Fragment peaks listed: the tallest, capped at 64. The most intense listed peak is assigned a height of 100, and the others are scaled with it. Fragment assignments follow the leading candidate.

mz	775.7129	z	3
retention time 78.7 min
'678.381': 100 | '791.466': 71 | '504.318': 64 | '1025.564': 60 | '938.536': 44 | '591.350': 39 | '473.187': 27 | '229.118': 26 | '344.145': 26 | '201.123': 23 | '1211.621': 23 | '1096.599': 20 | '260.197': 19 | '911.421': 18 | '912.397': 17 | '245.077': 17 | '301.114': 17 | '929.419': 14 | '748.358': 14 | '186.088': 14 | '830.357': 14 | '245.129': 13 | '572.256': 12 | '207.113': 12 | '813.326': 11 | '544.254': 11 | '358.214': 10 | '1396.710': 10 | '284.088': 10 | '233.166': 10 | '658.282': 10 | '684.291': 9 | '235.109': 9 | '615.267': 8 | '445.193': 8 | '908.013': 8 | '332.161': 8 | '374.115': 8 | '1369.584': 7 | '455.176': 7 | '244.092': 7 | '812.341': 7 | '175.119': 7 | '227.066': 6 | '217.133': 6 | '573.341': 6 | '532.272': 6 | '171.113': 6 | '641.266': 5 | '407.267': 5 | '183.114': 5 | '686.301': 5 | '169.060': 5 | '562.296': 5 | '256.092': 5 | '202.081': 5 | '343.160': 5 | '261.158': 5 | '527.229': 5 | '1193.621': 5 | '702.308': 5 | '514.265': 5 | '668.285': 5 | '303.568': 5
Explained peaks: 260.197 y2 | 407.267 y3 | 504.318 y4 | 591.350 y5 | 678.381 y6 | 791.466 y7 | 938.536 y8 | 1025.564 y9 | 1096.599 y10 | 1211.621 y11 | 1396.710 y13 | 229.118 b2 | 344.145 b3 | 473.187 b4 | 572.256 b5 | 686.301 b6 | 830.357 b8 | 929.419 b9 | 573.341 y5-H2O | 1193.621 y11-H2O | 455.176 b4-H2O | 668.285 b6-H2O | 812.341 b8-H2O | 813.326 b8-NH3 | 912.397 b9-NH3 | 1369.584 b14-H2O | 201.123 a2 | 445.193 a4 | 186.088 int(GQ) | 202.081 int(NS) | 207.113 int(SF-CO) | 217.133 int(PF-CO) | 227.066 int(ED-H2O) | 233.166 int(FL-CO) | 235.109 int(SF) | 244.092 int(QD) | 245.077 int(ED) | 245.129 int(PF) | 261.158 int(FL) | 301.114 int(GQD) | 332.161 int(SPF) | 343.160 int(EVN) | 358.214 int(PFL)
Best candidate: VEDEVNSGVGQDASFLSSPFLK
Assignment confidence: high
Modified residues: none; Formula: C102H157N25O37; Calculated monoisotopic mass: 2324.1172 Da; Cleavages seen: 17 of 21; Protein match: Solute carrier family 35 member A4 (SLC35A4, A0A452DK75); Position in protein: 28-49; Precursor neutral mass: 2324.117 Da; Residues whose order the peaks leave open: V1-E2, S7-G8, G10-Q11, L21-K22

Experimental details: The sample was taken from Bos taurus. Sample conditions: strain: German Holstein; material: kidney cortex and medulla; medium: total mixed ration, 15% crude protein. The protease used was trypsin. The data come from Q Exactive HF.